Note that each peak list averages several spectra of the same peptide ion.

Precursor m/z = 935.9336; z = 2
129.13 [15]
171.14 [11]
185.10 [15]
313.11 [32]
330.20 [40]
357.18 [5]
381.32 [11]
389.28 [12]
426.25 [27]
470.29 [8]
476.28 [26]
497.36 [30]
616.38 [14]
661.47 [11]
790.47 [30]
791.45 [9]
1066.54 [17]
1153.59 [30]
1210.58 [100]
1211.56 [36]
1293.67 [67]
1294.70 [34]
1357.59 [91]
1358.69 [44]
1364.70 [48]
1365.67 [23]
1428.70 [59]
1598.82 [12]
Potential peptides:
#1 NSAGLAFGSEM(+15.99)SGGISDVR - 99%
Modified residues: oxidation on M11; Formula: C76H123N23O30S; Calculated mass: 1869.8527 Da; Share of listed intensity explained: 72%; Residues the ladder does not order: N1-A3, E10-M11, S12-I15, D17-R19
Annotation: b2-NH3 185.10, b4-NH3 313.11, b4 330.20, y3 389.28, b5-NH3 426.25, y4 476.28, b6-NH3 497.36, b7 661.47, y8 790.47, y8 isotope 791.45, y10 1066.54, y11 1153.59, y12 1210.58, y12 isotope 1211.56, y13 1357.59, y13 isotope 1358.69, y14 1428.70, y16 1598.82

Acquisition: Source species: Zea mays. Fragmentation by HCD. The fragment scans are low resolution (about ±0.5 m/z).